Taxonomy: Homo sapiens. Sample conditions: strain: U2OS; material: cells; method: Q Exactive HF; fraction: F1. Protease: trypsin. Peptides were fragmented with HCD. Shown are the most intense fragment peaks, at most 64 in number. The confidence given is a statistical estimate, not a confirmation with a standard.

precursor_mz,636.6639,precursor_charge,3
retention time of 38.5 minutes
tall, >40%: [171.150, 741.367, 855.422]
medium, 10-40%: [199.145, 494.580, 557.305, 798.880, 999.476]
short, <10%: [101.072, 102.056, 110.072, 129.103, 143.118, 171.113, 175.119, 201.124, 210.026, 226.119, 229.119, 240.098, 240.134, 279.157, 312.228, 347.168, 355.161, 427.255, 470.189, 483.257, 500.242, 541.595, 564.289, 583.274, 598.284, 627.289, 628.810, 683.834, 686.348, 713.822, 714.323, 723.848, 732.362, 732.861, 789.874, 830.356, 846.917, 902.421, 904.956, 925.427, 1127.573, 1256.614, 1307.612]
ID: VVIDPQEKPSEEPLGDR (high)
Modifications: none | Chemical formula: C82H134N22O30 | Monoisotopic mass: 1906.9636 Da | Precursor mass error: +3.3 ppm | Source protein: 3'-5' RNA nuclease TATDN2 (TATDN2, Q93075) | Measured neutral mass: 1906.970 Da
Assignments: 101.072 [Q immonium], 102.056 [E immonium], 143.118 [LG-CO internal], 171.113 [LG internal], 171.150 [a2+], 175.119 [y1+], 199.145 [b2+], 201.124 [ID-CO internal], 226.119 [PQ internal], 229.119 [ID internal], 279.157 [y5++], 312.228 [b3+], 347.168 [y3+], 355.161 [PQE internal], 427.255 [b4+], 470.189 [DPQE internal], 483.257 [PQEK internal], 500.242 [y9++], 557.305 [y5+], 564.289 [y10++], 628.810 [y11++], 683.834 [y12-H2O++], 686.348 [y6+], 732.362 [y13-H2O++], 732.861 [y13-H2O++ 13C], 741.367 [y13++], 789.874 [y14-H2O++], 798.880 [y14++], 846.917 [y15-NH3++], 855.422 [y15++], 902.421 [y8+], 904.956 [y16++], 999.476 [y9+], 1127.573 [y10+], 1256.614 [y11+]